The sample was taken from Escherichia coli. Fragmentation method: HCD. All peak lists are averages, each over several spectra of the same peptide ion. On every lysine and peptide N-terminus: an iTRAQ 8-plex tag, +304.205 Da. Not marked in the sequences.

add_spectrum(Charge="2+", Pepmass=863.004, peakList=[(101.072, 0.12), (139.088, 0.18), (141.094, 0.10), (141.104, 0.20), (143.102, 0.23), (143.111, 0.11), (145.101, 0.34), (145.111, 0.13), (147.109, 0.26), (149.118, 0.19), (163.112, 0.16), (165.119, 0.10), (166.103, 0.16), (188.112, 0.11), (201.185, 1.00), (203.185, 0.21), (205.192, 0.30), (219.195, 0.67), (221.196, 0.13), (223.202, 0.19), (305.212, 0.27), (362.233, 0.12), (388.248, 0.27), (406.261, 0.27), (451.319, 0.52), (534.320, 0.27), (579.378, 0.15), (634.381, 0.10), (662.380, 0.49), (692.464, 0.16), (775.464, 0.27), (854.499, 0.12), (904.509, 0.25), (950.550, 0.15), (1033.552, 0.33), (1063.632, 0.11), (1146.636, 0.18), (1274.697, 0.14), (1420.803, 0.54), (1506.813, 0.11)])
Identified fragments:
- 451.319: y1 +K
- 579.378: y2 +Q
- 692.464: y3 +L
- 950.550: y5 +EE
- 1063.632: y6 +I
- 406.261: b1 +T
- 534.320: b2 +Q
- 662.380: b3 +Q
- 775.464: b4 +I
- 904.509: b5 +E
- 1033.552: b6 +E
- 1146.636: b7 +L
- 1274.697: b8 +Q
- 634.381: a3
- 854.499: prec-NH3(2+)
- 101.072: imm. Q
- 305.212: intact tag
Candidates:
1. TQQIEELQK - 0.99
PTMs: only the fixed ones
Chemical formula: C61[13C]14H129N19[15N]2O24
Calculated monoisotopic mass: 1723.9930 Da
From protein: Isocitrate lyase (aceA, P0A9G6)
Protein positions: 5-13
Order not fixed by the main ion series: none